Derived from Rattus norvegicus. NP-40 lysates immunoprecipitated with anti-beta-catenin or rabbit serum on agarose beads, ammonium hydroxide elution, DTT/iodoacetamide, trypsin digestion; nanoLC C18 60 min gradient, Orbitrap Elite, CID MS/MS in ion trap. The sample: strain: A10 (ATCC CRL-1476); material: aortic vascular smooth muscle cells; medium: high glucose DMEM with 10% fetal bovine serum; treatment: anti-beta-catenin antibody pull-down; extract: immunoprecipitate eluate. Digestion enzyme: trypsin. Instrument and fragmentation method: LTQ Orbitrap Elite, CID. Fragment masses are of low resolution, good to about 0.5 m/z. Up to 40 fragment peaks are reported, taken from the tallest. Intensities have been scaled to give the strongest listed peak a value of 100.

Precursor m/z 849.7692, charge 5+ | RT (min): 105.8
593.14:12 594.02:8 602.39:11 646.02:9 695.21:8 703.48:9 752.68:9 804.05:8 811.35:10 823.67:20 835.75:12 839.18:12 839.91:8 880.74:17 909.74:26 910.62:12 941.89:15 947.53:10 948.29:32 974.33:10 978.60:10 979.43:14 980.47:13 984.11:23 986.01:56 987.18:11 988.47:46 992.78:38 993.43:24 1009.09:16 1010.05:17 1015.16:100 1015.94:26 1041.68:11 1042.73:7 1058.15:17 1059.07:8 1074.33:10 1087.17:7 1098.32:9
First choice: DYGPRPDADSESDNSDNNTIFVQGLGEGVSTDQVGEFFK and a calcium ion in place of two protons (+37.947 Da), position not fixed by the fragments
Posterior probability: 40%
Also possible: none in contention
Measured neutral mass: 4243.810 Da
Fragment ions:
602.39 b_11^2
1041.68 y_19^2
1074.33 b_10
1098.32 y_20^2
703.48 b_13^2
646.02 b_12^2
804.05 b_15^2